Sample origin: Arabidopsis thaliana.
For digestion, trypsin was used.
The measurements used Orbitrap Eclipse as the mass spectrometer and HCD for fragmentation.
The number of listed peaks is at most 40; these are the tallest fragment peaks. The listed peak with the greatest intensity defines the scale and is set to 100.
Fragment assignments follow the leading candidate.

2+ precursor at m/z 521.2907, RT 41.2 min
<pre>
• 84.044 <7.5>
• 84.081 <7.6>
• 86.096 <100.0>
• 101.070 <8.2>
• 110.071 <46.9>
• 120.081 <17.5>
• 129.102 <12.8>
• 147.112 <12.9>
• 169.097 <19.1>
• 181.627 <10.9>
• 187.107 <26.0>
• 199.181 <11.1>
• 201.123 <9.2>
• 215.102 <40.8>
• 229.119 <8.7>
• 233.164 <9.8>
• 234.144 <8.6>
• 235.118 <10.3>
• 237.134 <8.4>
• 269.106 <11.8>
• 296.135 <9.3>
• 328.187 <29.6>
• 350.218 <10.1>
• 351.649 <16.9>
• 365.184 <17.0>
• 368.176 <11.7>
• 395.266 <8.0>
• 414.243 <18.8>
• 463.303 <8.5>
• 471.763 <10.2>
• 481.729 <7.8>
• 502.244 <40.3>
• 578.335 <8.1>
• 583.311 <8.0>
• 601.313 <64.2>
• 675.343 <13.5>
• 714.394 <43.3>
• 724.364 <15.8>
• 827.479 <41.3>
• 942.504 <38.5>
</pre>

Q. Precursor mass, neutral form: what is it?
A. The calculation (m/z − 1.00728) × 2 returns 1040.567 Da.

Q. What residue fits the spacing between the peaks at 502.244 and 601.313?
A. The gap is 99.069, which matches valine (V), residue mass 99.068.

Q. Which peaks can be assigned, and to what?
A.
m/z 84.08: imm. K-NH3
m/z 86.10: imm. L/I
m/z 110.07: imm. H
m/z 129.10: y1-H2O
m/z 147.11: y1
m/z 187.11: a2
m/z 201.12: int DL-CO
m/z 215.10: b2
m/z 229.12: int DL
m/z 234.14: y2
m/z 237.13: int VH
m/z 269.11: int HM
m/z 328.19: b3
m/z 350.22: int IVH
m/z 365.18: y3
m/z 368.18: int VHM
m/z 414.24: y7++
m/z 463.30: int LIVH
m/z 502.24: y4
m/z 601.31: y5
m/z 714.39: y6
m/z 827.48: y7
m/z 942.50: y8

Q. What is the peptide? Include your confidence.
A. {"VDLIVHMSK": "99%"}